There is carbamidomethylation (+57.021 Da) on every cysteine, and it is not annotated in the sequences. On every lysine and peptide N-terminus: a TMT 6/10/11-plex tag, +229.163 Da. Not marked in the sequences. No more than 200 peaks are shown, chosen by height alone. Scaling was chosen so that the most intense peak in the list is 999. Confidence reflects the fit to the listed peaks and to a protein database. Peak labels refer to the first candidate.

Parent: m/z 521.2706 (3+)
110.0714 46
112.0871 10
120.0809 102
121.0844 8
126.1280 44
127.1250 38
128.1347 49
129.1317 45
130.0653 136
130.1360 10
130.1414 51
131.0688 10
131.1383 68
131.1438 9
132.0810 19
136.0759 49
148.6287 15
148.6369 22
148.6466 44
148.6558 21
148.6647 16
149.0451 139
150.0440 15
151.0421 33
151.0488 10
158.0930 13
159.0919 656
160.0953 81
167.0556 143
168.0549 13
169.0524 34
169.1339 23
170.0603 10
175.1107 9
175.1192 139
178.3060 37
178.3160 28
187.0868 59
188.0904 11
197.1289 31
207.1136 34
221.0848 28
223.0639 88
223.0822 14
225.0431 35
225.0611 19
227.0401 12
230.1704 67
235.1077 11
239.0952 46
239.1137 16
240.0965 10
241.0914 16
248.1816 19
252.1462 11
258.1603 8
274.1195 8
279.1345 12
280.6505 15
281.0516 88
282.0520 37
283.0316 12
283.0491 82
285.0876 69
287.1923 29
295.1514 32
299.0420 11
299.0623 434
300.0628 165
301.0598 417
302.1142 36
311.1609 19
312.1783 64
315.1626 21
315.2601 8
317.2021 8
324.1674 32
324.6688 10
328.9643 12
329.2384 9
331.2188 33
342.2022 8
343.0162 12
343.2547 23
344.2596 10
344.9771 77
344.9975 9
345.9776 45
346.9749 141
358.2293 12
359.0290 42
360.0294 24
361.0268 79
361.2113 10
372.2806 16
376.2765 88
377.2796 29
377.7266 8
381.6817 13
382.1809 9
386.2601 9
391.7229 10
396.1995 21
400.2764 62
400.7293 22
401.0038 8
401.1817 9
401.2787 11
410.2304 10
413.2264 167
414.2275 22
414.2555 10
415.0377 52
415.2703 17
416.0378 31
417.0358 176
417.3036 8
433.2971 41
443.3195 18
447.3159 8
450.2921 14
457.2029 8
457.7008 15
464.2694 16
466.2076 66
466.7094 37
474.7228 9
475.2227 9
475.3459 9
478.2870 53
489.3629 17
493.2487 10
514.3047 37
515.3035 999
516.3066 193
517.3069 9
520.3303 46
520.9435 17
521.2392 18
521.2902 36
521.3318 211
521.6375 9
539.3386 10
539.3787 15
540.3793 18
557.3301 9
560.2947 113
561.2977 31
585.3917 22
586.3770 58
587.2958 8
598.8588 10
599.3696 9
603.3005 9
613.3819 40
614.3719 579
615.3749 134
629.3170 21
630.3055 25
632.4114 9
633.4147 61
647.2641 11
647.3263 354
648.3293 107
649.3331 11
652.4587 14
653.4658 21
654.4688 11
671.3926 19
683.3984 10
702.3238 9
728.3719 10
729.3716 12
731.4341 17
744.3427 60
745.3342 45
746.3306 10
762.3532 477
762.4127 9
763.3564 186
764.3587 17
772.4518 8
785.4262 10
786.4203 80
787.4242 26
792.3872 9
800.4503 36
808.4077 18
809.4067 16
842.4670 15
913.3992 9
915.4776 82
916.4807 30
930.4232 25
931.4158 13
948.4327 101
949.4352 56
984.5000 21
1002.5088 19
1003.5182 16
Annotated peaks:
mz,ion
110.0714,imm(H)
112.0871,imm(R-NH3)
120.0809,imm(F)
121.0844,imm(F) 13C
126.1280,tag reporter
127.1250,tag reporter
128.1347,tag reporter
129.1317,tag reporter
130.1360,tag reporter
130.1414,tag reporter
131.1383,tag reporter
131.1438,tag reporter
158.0930,y1-NH3
159.0919,imm(W)
160.0953,imm(W) 13C
175.1192,y1
207.1136,y3^2
230.1704,cleaved tag
235.1077,int SF
239.1137,int TH
274.1195,int WD-CO
280.6505,y4^2
287.1923,b1
295.1514,y2-NH3
302.1142,int WD
312.1783,y2
315.1626,y5-H2O^2
324.1674,y5^2
324.6688,y5^2 13C
372.2806,a2
381.6817,y6^2
382.1809,y6^2 13C
396.1995,y3-NH3
400.2764,b2
401.1817,int N[+0.9840]VW
413.2264,y3
414.2275,y3 13C
466.2076,y7-NH3^2
466.7094,y7-NH3^2 13C
474.7228,y7^2
475.2227,y7^2 13C
515.3035,b3
516.3066,b3 13C
517.3069,b3 13C2
560.2947,y4
561.2977,y4 13C
586.3770,a4
614.3719,b4
615.3749,b4 13C
629.3170,y5-H2O
630.3055,y5-NH3
647.3263,y5
648.3293,y5 13C
649.3331,y5 13C2
744.3427,y6-H2O
745.3342,y6-NH3
746.3306,y6-NH3 13C
762.3532,y6
763.3564,y6 13C
764.3587,y6 13C2
772.4518,a5
800.4503,b5
915.4776,b6
916.4807,b6 13C
930.4232,y7-H2O
948.4327,y7
949.4352,y7 13C
984.5000,b7-H2O
1002.5088,b7
1003.5182,b7 13C
Interpretation: GLN[+0.9840]VWDSFTHR
Reliability: high
Modifications: deamidation on N3
Calculated mass: 1560.7888 Da
Error: +0.8 ppm
Matched intensity: 56%
Bond coverage: 10 of 10
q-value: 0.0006
Observed mass: 1560.790 Da
Order not fixed by the main ion series: none

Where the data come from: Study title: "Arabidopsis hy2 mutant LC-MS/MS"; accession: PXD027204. The origin of the sample is Arabidopsis thaliana. Seedlings lysed in urea/SDS buffer, FASP digestion, TMT6 labelling, offline pre-fractionation on Ultimate 3000, nano-LC-MS/MS on Orbitrap Fusion Lumos with EASY-nLC; Proteome Discoverer 2.1 and Scaffold Q+. Sample details: strain: Col-4; material: seedlings; genotype: wild type; medium: half-strength Murashige and Skoog, 1% sucrose, agar; fraction: 5. Protease: trypsin. Acquisition: HCD on Orbitrap Fusion Lumos.